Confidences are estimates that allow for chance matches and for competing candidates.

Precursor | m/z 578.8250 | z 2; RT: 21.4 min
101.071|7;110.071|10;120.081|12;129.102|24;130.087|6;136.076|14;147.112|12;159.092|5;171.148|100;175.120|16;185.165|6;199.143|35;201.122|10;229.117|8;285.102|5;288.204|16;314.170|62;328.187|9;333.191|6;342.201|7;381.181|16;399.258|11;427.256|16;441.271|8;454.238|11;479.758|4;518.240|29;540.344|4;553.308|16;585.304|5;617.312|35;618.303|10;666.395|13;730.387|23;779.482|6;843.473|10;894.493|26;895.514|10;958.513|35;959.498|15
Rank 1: VVDLIVHM[+15.9949]SK
Certainty: 99%
Mods: oxidation on M8 | Calculated mass: 1155.6322 Da | Mass error: +2.8 ppm
Peak assignments: 110.071 = imm H; 129.102 = y1-H2O+; 130.087 = y1-NH3+; 147.112 = y1+; 171.148 = a2+; 199.143 = b2+; 201.122 = int(DL-CO); 229.117 = int(DL); 285.102 = int(HM[+15.9949]); 314.170 = b3+; 328.187 = int(VDL); 342.201 = int(DLI); 381.181 = y3+; 399.258 = a4+; 427.256 = b4+; 441.271 = int(VDLI); 479.758 = y8++; 518.240 = y4+; 540.344 = b5+; 553.308 = y5-CH4SO+; 617.312 = y5+; 666.395 = y6-CH4SO+; 730.387 = y6+; 779.482 = y7-CH4SO+; 843.473 = y7+; 958.513 = y8+

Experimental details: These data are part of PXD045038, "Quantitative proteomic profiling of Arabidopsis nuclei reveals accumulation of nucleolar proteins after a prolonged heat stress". The biological source of the sample is Arabidopsis thaliana. Experimental condition: strain: Col-0; material: seedling nuclei; time: 15-day-old seedlings; medium: MS medium with 1% sucrose; extract: nuclear protein extract. Proteins were proteolysed with trypsin. The instrument in this experiment was Q Exactive Plus.